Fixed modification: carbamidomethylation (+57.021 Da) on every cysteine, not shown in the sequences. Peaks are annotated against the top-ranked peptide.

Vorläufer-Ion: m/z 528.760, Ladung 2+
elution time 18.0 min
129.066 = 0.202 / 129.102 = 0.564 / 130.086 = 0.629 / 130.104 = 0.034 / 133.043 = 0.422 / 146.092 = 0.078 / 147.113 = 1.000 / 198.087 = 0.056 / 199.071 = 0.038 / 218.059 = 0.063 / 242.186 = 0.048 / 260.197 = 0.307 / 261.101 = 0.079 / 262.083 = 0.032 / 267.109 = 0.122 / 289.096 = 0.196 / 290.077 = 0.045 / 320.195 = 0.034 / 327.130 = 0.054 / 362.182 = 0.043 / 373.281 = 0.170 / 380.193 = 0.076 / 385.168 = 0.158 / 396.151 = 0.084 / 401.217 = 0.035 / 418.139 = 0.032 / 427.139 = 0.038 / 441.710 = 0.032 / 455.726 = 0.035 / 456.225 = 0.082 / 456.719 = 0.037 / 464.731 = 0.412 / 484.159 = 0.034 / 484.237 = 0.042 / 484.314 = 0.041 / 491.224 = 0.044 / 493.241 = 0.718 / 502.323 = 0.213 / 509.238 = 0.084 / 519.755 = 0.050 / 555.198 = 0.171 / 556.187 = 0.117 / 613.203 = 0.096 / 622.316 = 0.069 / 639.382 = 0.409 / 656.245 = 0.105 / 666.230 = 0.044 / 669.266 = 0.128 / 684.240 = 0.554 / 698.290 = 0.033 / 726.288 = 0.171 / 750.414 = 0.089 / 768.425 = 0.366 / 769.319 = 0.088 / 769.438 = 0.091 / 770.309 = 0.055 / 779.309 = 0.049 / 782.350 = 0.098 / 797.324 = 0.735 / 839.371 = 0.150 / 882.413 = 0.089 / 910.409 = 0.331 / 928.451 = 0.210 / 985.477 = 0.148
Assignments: 147.113: y1, 797.324: b7, 493.241: y8^2+, 130.086: y1-NH3, 129.102: y1-H2O, 684.240: b6, 133.043: immonium C(cam), 464.731: y7^2+, 639.382: y5, 768.425: y6, 910.409: b8, 260.197: y2, 502.323: y4, 928.451: y7, 129.066: b2, 289.096: b3, 555.198: b5, 373.281: y3, 985.477: y8, 267.109: EH internal, 656.245: a6, 882.413: a8, 750.414: y6-H2O, 509.238: EHEL internal, 396.151: EHE internal, 261.101: a3, 380.193: HEL internal, 218.059: GC internal, 519.755: precursor-H2O^2+, 779.309: b7-H2O, 242.186: y2-H2O, 666.230: b6-H2O, 362.182: HEL-H2O internal, 484.237: y8-H2O^2+, 484.314: y4-H2O, 427.139: CEH internal, 455.726: y7-H2O^2+, 320.195: y5^2+, 484.159: GCEH internal, 130.104: y1-H2O M+1, 418.139: b4
Rank 1: AGCEHELLK (near certain, 99%)
Mods: only the fixed ones
Theoretical neutral mass: 1055.5070 Da
Bond coverage: 8 of 8
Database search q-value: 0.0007
Neutral mass: 1055.505 Da

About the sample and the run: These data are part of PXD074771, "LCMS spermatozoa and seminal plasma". The sample was obtained from Equus caballus. Ejaculates separated into seminal plasma and sperm pellet; proteins digested and analysed by Vanquish nanoLC with Orbitrap Exploris 240 in DDA mode; Sequest HT search against horse UniProt proteome, 1% FDR. Sample conditions: material: seminal plasma. Proteolytic enzyme: trypsin. Ion dissociation was performed by HCD.